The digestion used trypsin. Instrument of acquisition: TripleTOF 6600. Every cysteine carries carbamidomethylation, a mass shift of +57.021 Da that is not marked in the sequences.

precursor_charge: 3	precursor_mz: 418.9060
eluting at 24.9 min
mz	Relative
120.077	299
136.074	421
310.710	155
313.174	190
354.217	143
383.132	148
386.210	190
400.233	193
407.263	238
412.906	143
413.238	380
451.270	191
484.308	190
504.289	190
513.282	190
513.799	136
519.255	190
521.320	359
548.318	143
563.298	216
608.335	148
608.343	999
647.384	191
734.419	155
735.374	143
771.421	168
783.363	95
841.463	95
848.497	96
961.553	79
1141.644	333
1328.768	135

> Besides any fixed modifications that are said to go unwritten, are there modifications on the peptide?
Negative.

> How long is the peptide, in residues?
10 residues long.

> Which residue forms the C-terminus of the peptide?
Lysine, written K.

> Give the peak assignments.
407.263: y3
521.320: y4
608.343: y5
771.421: y6
386.210: y6++
1141.644: y9
484.308: b4
647.384: b5
734.419: b6
961.553: b8
504.289: y4-NH3
412.906: parent-H2O+++
413.238: parent-NH3+++
136.074: imm(Y)

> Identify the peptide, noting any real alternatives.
{"IKEIYSNIFK": "firm"}

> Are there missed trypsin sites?
Yes, 1: after K2.

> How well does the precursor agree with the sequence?
Since the calculated m/z is 418.9079, the error works out to -4.6 ppm.